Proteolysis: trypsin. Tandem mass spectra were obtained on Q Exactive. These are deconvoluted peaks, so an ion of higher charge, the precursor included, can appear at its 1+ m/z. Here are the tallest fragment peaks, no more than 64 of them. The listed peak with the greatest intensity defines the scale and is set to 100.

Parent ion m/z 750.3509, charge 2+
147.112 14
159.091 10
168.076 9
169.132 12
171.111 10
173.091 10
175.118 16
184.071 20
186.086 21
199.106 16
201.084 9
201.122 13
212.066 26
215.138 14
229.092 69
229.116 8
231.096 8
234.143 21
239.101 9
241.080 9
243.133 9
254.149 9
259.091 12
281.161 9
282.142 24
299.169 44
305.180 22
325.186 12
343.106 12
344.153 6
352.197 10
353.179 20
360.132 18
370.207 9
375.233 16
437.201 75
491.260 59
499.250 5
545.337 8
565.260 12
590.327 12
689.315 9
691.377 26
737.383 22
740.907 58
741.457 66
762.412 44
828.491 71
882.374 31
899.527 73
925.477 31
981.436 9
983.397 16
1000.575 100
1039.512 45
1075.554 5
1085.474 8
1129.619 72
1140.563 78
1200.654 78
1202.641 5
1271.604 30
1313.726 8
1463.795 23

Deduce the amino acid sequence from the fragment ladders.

In neutral form, the 2+ precursor at m/z 750.3509 has a mass of 1498.687 Da.

y ladder from the C-terminus, baseline water + proton = 19.018:
y1 147.112: +128.094 = K
y2 234.143: +87.031 = S
y3 305.180: +71.037 = A
y4 491.260: +186.080 = W
y5 590.327: +99.067 = V
y6 691.377: +101.050 = T
y7 762.412: +71.035 = A
y8 925.477: +163.065 = Y
y9 1039.512: +114.035 = N
y10 1140.563: +101.051 = T
y11 1271.604: +131.041 = M
Beyond the last y ion, up to the whole peptide (MH+): 228.09 = a mass that would fit M + P, or N + N

b series | from N-terminus | start H+ (1.007):
b2 229.092: +228.085 = a mass that would fit M + P, or N + N
b3 360.132: +131.040 = M

Result: [gap 228.085]MTNYATVWASK, incomplete where a mass is shown.

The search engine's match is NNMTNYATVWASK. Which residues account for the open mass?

228.085 Da is NN, whose residues add up to 228.086.
Total: 1498.687 Da calculated, 1498.687 Da from the precursor.

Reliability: high
Peak assignments: 1140.563 is y10 | 229.092 is b2 | 491.260 is y4 | 1039.512 is y9 | 762.412 is y7 | 925.477 is y8 | 1271.604 is y11 | 212.066 is b2-NH3 | 691.377 is y6 | 305.180 is y3 | 234.143 is y2 | 360.132 is b3 | 147.112 is y1 | 590.327 is y5 | 343.106 is b3-NH3 | 159.091 is Imm-W